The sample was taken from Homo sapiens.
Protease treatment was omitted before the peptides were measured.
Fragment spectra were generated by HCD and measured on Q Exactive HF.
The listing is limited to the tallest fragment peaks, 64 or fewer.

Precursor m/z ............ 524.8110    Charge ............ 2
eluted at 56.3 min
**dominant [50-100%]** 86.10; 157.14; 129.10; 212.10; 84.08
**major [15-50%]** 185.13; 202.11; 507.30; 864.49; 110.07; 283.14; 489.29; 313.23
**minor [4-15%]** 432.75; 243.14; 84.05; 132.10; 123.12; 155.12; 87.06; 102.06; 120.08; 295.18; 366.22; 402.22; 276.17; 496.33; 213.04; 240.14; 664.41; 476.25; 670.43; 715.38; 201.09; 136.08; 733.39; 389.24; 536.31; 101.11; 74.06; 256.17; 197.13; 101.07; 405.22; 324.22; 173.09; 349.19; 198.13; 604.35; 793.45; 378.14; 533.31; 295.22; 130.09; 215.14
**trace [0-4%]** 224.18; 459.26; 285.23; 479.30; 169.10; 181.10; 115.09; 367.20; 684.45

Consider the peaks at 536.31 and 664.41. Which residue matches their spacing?
Delta = 128.10; match: lysine (K) (residue mass 128.09).

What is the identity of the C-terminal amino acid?
Leucine or isoleucine, i.e. L/I.

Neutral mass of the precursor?
Neutral mass = 2 × (m/z − 1.00728) = 1047.607 Da.

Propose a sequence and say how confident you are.
ALAEKFKEL, probability 0.99

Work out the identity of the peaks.
Imm-E-H2O	84.05
Imm-K-NH3	84.08
Imm-L/I	86.10
Imm-K	101.11
Imm-E	102.06
Imm-F	120.08
y1	132.10
a2	157.14
b2	185.13
y2-H2O	243.14
b3	256.17
b4-H2O	367.20
y3	389.24
int EKF	405.22
y7^2+	432.75
b8^2+	459.26
int AEKF	476.25
y8^2+	489.29
int EKFK	533.31
y4	536.31
y5	664.41
y6	793.45
y7	864.49

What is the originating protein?
Ribosomal RNA processing protein 36 homolog (RRP36, Q96EU6), residues 221 to 229.